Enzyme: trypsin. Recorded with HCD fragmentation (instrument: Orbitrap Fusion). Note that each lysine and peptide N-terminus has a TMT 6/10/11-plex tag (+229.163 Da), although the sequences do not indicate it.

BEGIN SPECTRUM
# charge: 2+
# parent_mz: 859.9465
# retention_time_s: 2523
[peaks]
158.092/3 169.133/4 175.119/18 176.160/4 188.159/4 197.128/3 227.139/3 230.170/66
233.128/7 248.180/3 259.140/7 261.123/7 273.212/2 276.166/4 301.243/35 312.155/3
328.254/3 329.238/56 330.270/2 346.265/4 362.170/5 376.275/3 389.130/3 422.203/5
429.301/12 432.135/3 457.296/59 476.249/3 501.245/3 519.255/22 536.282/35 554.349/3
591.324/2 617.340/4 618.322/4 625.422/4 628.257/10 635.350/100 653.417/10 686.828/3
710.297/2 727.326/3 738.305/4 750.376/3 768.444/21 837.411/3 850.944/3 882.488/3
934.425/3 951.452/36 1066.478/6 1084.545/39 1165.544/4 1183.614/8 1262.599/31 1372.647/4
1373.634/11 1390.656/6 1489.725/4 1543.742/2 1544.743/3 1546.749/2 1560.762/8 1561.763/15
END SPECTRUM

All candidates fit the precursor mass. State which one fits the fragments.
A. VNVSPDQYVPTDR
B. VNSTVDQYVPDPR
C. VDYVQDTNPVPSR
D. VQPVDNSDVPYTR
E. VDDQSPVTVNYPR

Option D.

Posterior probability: 0.99
Interpreted peaks: y1 at 175.119, y2 at 276.166, y4 at 536.282, y5 at 635.350, y6 at 750.376, y7 at 837.411, y8 at 951.452, y9 at 1066.478, y10 at 1165.544, y11 at 1262.599, y12 at 1390.656, b1 at 329.238, b2 at 457.296, b3 at 554.349, b4 at 653.417, b5 at 768.444, b6 at 882.488, b8 at 1084.545, b9 at 1183.614, y1-NH3 at 158.092, y2-NH3 at 259.140, y3-NH3 at 422.203, y4-NH3 at 519.255, y5-H2O at 617.340, y5-NH3 at 618.322, y8-NH3 at 934.425, y12-H2O at 1372.647, y12-NH3 at 1373.634, y12-H2O(2+) at 686.828, a1 at 301.243, a2 at 429.301, a4 at 625.422, precursor-H2O(2+) at 850.944, internal PV-CO at 169.133, internal PV at 197.128, internal PY-CO at 233.128, internal PY at 261.123, internal PVD at 312.155, internal PYT at 362.170, internal DNSD at 432.135, internal PVDNSD at 628.257, intact tag at 230.170